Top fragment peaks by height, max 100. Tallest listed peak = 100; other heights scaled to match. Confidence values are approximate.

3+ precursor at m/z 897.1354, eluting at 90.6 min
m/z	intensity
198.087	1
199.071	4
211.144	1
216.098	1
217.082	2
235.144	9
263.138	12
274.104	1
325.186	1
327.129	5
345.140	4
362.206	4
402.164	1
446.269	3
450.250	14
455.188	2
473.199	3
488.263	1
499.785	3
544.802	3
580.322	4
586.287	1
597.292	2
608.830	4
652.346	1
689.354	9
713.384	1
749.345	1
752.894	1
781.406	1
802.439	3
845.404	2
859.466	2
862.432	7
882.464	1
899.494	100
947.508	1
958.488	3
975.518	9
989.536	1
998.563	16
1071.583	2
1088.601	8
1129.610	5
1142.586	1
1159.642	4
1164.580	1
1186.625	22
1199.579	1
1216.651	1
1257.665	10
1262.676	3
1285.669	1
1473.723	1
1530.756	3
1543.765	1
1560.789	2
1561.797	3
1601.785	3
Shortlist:
  YVVTGDNLLIAGSEAGMVPINETAVR 99%
Mods: none
Precursor mass error: +1.9 ppm
Bonds covered: 16 of 25
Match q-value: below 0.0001
Protein match: Glutamate synthase [NADPH] large chain (Pden_0488, A1AZA6)
Residues: 391-416
Neutral mass: 2688.384 Da
Stretches of unproven order: Y1-V2, T4-N7, S13-E14, N21-E22, T23-R26
Labelled peaks:
198.087: int AGS-H2O
199.071: int SE-H2O
211.144: int PI
216.098: int AGS
217.082: int SE
235.144: a2
263.138: b2
274.104: int TGD
325.186: int PIN
327.129: int NET-H2O
345.140: int NET
362.206: b3
446.269: y4
450.250: y8(2+)
499.785: y9(2+)
689.354: y6
749.345: b7
802.439: y7
845.404: b8-NH3
862.432: b8
882.464: y8-NH3
899.494: y8
958.488: b9-NH3
975.518: b9
998.563: y9
1071.583: b10-NH3
1088.601: b10
1129.610: y10
1159.642: b11
1164.580: y23(2+)
1186.625: y11
1216.651: b12
1257.665: y12
1285.669: b13-H2O
1473.723: y14
1530.756: y15
1543.765: b16-NH3
1560.789: b16
1561.797: b16+i
1601.785: y16

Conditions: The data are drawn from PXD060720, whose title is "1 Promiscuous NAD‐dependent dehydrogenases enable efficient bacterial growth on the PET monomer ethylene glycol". Sample from Paracoccus denitrificans SD1. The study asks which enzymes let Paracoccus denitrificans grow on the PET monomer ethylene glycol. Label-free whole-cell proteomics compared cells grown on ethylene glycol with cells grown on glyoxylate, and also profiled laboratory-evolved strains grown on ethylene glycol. Experimental condition: material: cells. Digestion protease: trypsin. Acquisition: HCD on Orbitrap Exploris 480.